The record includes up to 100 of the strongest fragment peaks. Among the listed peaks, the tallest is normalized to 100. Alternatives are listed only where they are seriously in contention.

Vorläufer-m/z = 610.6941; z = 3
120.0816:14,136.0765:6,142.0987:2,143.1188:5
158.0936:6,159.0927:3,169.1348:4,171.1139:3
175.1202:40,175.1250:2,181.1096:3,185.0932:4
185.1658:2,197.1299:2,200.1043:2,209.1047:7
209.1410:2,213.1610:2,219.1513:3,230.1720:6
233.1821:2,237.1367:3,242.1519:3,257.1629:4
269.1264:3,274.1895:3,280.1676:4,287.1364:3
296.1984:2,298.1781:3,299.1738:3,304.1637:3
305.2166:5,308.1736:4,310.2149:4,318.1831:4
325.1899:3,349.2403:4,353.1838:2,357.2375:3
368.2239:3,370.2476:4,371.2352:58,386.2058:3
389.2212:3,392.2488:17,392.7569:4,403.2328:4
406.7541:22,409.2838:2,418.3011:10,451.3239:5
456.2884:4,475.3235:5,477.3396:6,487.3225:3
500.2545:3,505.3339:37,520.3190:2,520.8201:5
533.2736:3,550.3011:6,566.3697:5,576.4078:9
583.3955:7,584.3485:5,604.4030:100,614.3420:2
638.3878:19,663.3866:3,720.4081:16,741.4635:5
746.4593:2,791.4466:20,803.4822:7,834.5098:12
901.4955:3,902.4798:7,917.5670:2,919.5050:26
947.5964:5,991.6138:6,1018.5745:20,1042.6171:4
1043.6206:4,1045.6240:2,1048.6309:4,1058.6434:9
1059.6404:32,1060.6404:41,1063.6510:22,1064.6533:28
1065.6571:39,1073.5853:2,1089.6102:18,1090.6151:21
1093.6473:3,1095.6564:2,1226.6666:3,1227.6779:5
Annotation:
m/z 175.1202: y1
m/z 304.1637: y2
m/z 403.2328: y3
m/z 550.3011: y4
m/z 663.3866: y5
m/z 720.4081: y6
m/z 791.4466: y7
m/z 919.5050: y8
m/z 1018.5745: y9
m/z 1089.6102: y10
m/z 1226.6666: y11
m/z 392.2488: b1
m/z 505.3339: b2
m/z 604.4030: b3
m/z 741.4635: b4
m/z 371.2352: b4 2+
m/z 406.7541: b5 2+
m/z 456.2884: b6 2+
m/z 520.3190: b7 2+
m/z 584.3485: b9 2+
m/z 158.0936: y1-NH3
m/z 287.1364: y2-NH3
m/z 386.2058: y3-NH3
m/z 533.2736: y4-NH3
m/z 901.4955: y8-H2O
m/z 902.4798: y8-NH3
m/z 487.3225: b2-H2O
m/z 1093.6473: b8-NH3
m/z 477.3396: a2
m/z 576.4078: a3
m/z 143.1188: AV-CO internal
m/z 171.1139: AV internal
m/z 181.1096: HA-CO internal
m/z 185.1658: IV-CO internal
m/z 200.1043: QA internal
m/z 209.1047: HA internal
m/z 209.1410: VH-CO internal
m/z 213.1610: IV internal
m/z 237.1367: VH internal
m/z 242.1519: AGI internal
m/z 299.1738: AVQ internal
m/z 308.1736: VHA internal
m/z 318.1831: GIF internal
m/z 389.2212: AGIF internal
m/z 120.0816: imm(F)
m/z 305.2166: whole tag
m/z 1090.6151: y10 isotope
Ranking:
* [+304.2071]-SIVHAVQAGIFVER [0.99]
PTMs: a TMTpro tag on the N-terminus
Theoretical neutral mass: 1829.0484 Da
Precursor mass error: +6.6 ppm
Cleavages seen: 13 of 13
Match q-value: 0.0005
Precursor neutral mass: 1829.060 Da
Residues whose order the peaks leave open: none

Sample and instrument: The origin of the sample is Mus musculus. Recorded for this sample: run type: fraction series; material: hippocampus; fraction: 15. Proteins were digested with trypsin. Note that the data were acquired on Orbitrap Exploris 480 with HCD fragmentation.